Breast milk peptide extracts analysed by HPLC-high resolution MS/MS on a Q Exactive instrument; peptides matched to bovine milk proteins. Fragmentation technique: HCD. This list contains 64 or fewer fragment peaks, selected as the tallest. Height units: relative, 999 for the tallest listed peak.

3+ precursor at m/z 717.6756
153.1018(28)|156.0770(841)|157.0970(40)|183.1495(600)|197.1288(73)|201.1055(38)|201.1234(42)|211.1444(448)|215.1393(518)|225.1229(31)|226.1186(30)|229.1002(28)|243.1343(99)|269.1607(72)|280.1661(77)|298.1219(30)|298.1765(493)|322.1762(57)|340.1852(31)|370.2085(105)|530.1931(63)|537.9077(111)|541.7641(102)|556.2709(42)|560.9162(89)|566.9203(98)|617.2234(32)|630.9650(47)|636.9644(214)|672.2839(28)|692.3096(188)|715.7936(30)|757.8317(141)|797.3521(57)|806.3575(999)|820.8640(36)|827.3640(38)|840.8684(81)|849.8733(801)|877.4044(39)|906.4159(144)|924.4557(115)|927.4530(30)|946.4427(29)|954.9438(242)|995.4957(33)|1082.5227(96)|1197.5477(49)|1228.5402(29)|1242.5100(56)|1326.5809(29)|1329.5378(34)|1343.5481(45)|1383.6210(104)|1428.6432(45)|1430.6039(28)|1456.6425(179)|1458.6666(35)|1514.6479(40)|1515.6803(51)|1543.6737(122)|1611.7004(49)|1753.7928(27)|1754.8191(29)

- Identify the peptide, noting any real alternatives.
  EIPLSPMGEDSAPRDADTLH - very strong

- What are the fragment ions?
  {"156.0770": "y1", "269.1607": "y2", "370.2085": "y3", "556.2709": "y5", "924.4557": "y8", "995.4957": "y9", "1082.5227": "y10", "541.7641": "y10++", "1197.5477": "y11", "1326.5809": "y12", "1383.6210": "y13", "692.3096": "y13++", "1514.6479": "y14", "757.8317": "y14++", "1611.7004": "y15", "806.3575": "y15++", "849.8733": "y16++", "906.4159": "y17++", "954.9438": "y18++", "636.9644": "y18+++", "243.1343": "b2", "340.1852": "b3", "797.3521": "y15-H2O++", "840.8684": "y16-H2O++", "225.1229": "b2-H2O", "322.1762": "b3-H2O", "215.1393": "a2", "183.1495": "int. IP-CO", "201.1055": "int. PM-CO", "201.1234": "int. LS", "211.1444": "int. IP", "229.1002": "int. PM", "280.1661": "int. PLS-H2O", "298.1765": "int. PLS", "530.1931": "int. PMGED", "617.2234": "int. PMGEDS"}